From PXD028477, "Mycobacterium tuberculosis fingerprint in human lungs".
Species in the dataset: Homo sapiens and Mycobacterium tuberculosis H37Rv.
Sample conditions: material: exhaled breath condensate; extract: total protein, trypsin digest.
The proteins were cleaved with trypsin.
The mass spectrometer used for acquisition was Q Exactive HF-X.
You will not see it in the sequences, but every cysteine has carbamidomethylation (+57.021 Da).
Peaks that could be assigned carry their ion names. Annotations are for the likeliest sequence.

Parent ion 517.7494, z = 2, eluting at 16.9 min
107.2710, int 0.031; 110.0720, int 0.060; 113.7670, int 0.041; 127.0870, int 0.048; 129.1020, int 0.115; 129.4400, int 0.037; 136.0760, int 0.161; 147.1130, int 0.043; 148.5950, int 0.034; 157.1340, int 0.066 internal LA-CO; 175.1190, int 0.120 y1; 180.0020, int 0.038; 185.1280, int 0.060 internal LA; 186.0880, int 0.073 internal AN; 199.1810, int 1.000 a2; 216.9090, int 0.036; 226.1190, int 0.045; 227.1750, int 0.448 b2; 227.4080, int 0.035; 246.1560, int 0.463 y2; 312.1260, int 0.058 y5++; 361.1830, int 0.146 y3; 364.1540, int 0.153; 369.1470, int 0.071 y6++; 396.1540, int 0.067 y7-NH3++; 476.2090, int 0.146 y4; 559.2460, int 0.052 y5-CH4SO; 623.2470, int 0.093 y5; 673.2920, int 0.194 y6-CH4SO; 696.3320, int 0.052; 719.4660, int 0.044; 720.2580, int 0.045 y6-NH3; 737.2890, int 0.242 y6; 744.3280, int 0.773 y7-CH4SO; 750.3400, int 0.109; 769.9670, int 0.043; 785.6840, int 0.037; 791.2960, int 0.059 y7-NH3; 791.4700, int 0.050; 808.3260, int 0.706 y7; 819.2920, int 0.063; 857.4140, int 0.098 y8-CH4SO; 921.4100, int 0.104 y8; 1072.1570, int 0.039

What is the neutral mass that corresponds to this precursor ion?
With 1.00728 as the proton mass, (m/z − 1.00728) × 2 = 1033.484 Da.

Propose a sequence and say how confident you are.
LLANM(ox)DDAR (confidence 0.99)

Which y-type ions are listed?
y1, y2, y3, y4, y5, y6, y7 and y8.

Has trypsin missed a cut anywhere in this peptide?
There are none.

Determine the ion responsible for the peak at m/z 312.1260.
Peak m/z 312.1260 -> y5++: the last 5 residues (MDDAR), charge 2+.